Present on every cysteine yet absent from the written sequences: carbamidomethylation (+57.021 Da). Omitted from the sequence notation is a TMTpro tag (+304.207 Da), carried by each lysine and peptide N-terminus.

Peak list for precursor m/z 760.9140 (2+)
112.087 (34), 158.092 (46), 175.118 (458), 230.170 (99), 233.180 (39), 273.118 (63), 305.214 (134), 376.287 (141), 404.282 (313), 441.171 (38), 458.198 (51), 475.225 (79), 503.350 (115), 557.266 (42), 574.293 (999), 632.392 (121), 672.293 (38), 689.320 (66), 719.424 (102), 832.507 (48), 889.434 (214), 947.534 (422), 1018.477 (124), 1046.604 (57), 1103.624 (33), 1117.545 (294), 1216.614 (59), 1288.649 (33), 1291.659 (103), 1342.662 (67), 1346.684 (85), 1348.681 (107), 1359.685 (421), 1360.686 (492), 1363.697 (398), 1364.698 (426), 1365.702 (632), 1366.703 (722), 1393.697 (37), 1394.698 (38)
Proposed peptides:
* VVESLDVGQDR: 99%
Modified residues: only the fixed ones
Calculated monoisotopic mass: 1519.8167 Da
Matched intensity: 51%
Cleavages seen: 9 of 10
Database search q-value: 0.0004
Organism: Homo sapiens
Order not shown by the fragments: Q9-D10
Peak identities:
112.087 34 immonium R-NH3
158.092 46 y1-NH3
175.118 458 y1
230.170 99 ?
233.180 39 ?
273.118 63 y2-NH3
305.214 134 intact tag
376.287 141 a1
404.282 313 b1
441.171 38 ?
458.198 51 y4-NH3
475.225 79 y4
503.350 115 b2
557.266 42 y5-NH3
574.293 999 y5
632.392 121 b3
672.293 38 y6-NH3
689.320 66 y6
719.424 102 b4
832.507 48 b5
889.434 214 y8
947.534 422 b6
1018.477 124 y9
1046.604 57 b7
1103.624 33 b8
1117.545 294 y10
1216.614 59 ?
1288.649 33 ?
1291.659 103 ?
1342.662 67 ?
1346.684 85 ?
1348.681 107 ?
1359.685 421 ?
1360.686 492 ?
1363.697 398 ?
1364.698 426 ?
1365.702 632 ?
1366.703 722 ?
1393.697 37 ?
1394.698 38 ?

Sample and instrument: Organism: Homo sapiens. Enzyme: trypsin. Which instrument and fragmentation? Orbitrap Exploris 480 and HCD.